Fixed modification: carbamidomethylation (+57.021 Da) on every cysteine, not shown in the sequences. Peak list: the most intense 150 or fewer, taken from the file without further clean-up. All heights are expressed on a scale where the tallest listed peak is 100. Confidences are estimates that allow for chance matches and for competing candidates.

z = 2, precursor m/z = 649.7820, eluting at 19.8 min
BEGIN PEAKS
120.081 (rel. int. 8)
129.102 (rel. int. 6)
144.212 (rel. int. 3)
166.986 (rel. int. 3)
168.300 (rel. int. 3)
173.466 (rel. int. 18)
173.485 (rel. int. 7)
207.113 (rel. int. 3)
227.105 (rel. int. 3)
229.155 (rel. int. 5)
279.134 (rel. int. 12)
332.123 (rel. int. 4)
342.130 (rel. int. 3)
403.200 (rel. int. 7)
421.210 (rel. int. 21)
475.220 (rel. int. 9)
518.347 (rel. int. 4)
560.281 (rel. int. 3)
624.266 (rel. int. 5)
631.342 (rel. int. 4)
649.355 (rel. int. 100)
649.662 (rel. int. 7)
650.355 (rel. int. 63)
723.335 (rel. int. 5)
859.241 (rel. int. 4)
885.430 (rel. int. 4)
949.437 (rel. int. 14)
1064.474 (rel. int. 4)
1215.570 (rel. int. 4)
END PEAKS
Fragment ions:
- 120.081: imm. F
- 129.102: y(1)-18
- 207.113: a(2)
- 332.123: b(3)-18
- 342.130: DPE internal
- 475.220: y(8)(2+)
- 624.266: y(5)
- 723.335: y(6)
- 885.430: y(8)-64
- 949.437: y(8)
Plausible peptides:
  FSDPEVQSDM(ox)K: highly likely, 90%
PTMs: oxidation on M10
Theoretical neutral mass: 1297.5496 Da
Matched intensity: 18%
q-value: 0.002
Organism: Schizosaccharomyces japonicus

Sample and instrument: Source species: Schizosaccharomyces japonicus. The study asks which proteins stably or transiently associate with the nuclear poly(A)-binding protein Pab2 in fission yeast Schizosaccharomyces japonicus, as part of work on Pab2's role in centromeric heterochromatin. Biotinylated proteins from a strain expressing Pab2-TurboID were compared with those from the untagged parental strain. The sample: material: vegetative cells; genotype: Pab2-TurboID fusion; treatment: bait: Pab2-TurboID proximity labeling; extract: streptavidin enrichment of biotinylated proteins. The proteins had been digested by trypsin. Acquisition: HCD on Orbitrap Fusion.